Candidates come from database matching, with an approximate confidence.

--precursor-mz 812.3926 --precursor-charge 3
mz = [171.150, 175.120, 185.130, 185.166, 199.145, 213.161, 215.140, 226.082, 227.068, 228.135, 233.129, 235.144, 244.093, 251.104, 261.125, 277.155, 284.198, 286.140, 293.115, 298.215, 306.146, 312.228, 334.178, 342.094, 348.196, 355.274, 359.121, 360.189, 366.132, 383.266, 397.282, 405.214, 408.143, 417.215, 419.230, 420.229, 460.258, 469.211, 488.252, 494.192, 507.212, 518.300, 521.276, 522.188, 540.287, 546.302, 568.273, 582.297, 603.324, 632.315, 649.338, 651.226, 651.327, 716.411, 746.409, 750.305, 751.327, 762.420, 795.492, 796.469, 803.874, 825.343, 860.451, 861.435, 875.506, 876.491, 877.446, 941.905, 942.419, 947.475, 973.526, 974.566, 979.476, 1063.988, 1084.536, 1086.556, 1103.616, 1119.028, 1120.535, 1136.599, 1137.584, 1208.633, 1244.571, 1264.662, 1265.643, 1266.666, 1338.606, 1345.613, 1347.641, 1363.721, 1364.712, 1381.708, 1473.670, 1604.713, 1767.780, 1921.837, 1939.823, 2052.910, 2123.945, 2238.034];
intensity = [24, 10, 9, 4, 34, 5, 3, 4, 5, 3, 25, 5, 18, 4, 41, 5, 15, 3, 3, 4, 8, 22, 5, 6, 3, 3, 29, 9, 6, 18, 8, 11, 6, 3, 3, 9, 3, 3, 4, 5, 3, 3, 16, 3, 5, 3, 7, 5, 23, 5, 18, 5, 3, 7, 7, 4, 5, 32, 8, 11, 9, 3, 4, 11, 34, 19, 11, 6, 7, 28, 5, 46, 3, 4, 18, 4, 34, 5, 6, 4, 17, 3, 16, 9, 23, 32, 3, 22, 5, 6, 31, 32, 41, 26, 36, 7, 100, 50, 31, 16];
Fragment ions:
y1 +R 175.120
y5 546.302
y6 +G 603.324
y7 +I 716.411
y9 +AC(+57.02) 947.475
y10 +H 1084.536
y11 +C(+57.02) 1244.571
y12 +T 1345.613
y14 +GA 1473.670
y15 +M 1604.713
y16 +Y 1767.780
y17++ +D 941.905
y18 +G 1939.823
y19 +L 2052.910
y20 +A 2123.945
y21++ +L 1119.028
b2 +VV 199.145
b3 +L 312.228
b4 +A 383.266
a2 171.150
a4 355.274
int IGG 228.135
int VLA 284.198
int LGD 286.140
int LAL 298.215
int VLAL 397.282
Matches:
1. VVLALGDYMGATC(+57.02)HAC(+57.02)IGGTNVR [firm, 99%]
PTMs: carbamidomethylation on C13 and carbamidomethylation on C16 | Formula: C102H167N31O32S3 | Monoisotopic mass: 2434.1556 Da | Precursor error: +0.2 ppm | Share of listed intensity explained: 42% | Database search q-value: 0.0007 | Species: Danio rerio | Measured neutral mass: 2434.156 Da

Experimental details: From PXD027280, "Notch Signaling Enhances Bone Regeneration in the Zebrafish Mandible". The sample was sourced from Danio rerio. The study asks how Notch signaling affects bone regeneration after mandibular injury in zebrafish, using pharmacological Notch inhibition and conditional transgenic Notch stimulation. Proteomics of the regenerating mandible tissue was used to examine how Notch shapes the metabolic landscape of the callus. Recorded for this sample: material: regenerating mandible tissue. Digestion protease: trypsin. MS/MS acquired on Q Exactive HF. Fragments with a clear isotope pattern were recalculated as singly charged ions.